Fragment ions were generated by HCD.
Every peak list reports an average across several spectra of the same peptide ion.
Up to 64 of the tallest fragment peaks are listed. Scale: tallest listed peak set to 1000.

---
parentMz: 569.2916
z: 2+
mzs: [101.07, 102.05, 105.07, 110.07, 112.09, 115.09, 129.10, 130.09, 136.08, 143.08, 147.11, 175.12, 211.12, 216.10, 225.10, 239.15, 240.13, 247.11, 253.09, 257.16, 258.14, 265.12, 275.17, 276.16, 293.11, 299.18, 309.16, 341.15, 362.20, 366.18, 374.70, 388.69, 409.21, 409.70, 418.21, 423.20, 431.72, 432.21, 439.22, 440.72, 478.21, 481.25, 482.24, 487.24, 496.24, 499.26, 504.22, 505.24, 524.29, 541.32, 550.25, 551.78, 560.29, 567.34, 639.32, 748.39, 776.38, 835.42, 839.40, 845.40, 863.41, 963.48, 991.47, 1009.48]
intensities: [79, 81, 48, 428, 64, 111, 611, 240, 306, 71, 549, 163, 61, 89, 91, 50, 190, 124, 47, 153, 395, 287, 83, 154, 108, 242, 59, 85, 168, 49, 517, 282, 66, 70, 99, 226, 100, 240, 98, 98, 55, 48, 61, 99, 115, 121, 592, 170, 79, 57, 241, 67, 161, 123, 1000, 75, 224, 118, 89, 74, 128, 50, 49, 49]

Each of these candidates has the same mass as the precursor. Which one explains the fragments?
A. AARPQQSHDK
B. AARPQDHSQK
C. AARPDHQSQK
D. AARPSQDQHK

B; AARPQDHSQK.

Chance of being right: 0.99
Peak annotations: 639.32 = b6+, 129.10 = y1-H2O+, 147.11 = y1+, 110.07 = immonium H, 258.14 = y2-NH3+, 388.69 = b7++, 299.18 = b3+, 130.09 = y1-NH3+, 432.21 = b8++, 423.20 = b8-H2O++, 776.38 = b7+, 362.20 = y3+, 560.29 = precursor-H2O++, 257.16 = y2-H2O+, 863.41 = b8+, 499.26 = y4+, 835.42 = a8+, 496.24 = b9++, 115.09 = a2+, 487.24 = b9-H2O++, 225.10 = int. HS, 216.10 = int. SQ, 839.40 = y7+, 341.15 = int. PQD, 275.17 = y2+, 101.07 = immonium Q, 524.29 = b5+, 748.39 = a7+, 845.40 = b8-H2O+, 143.08 = b2+, 112.09 = immonium R-NH3, 482.24 = y4-NH3+, 478.21 = int. PQDH, 963.48 = a9+, 991.47 = b9+, 481.25 = y4-H2O+, 253.09 = int. DH